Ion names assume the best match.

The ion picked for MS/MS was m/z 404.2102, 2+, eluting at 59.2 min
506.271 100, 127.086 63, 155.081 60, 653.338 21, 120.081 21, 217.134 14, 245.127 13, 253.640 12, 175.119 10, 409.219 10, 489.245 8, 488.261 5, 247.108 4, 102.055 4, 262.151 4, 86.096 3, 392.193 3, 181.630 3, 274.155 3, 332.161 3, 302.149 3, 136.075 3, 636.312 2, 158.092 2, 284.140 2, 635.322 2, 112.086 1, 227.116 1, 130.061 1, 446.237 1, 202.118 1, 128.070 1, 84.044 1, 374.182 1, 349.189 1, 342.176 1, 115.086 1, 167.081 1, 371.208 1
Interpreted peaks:
  506.271 y4
  127.086 a2
  155.081 b2
  653.338 y5
  120.081 immonium F
  245.127 y2-NH3
  253.640 y4²⁺
  175.119 y1
  409.219 y3
  489.245 y4-NH3
  488.261 y4-H2O
  262.151 y2
  392.193 y3-NH3
  274.155 a3
  332.161 internal PFS
  302.149 b3
  636.312 y5-NH3
  158.092 y1-NH3
  284.140 b3-H2O
  112.086 immonium R-NH3
Best candidate: GPFPFSR (almost certain, 99%)
Modifications: none
Molecular formula: C39H54N10O9
Calculated mass: 806.4075 Da
Mass error: -2.1 ppm
Intensity explained: 88%
Bonds covered: 5 of 6
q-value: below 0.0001
Neutral mass: 806.406 Da

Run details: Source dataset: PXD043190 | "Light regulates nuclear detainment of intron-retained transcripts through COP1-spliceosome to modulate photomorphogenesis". organism=Arabidopsis thaliana. Recorded for this sample: genotype: DCS2 overexpression (YFP tag); treatment: immunoprecipitation bait DCS2 (YFP tag). Cleaved with trypsin. The instrument in this experiment was Orbitrap Fusion; ions were fragmented by HCD.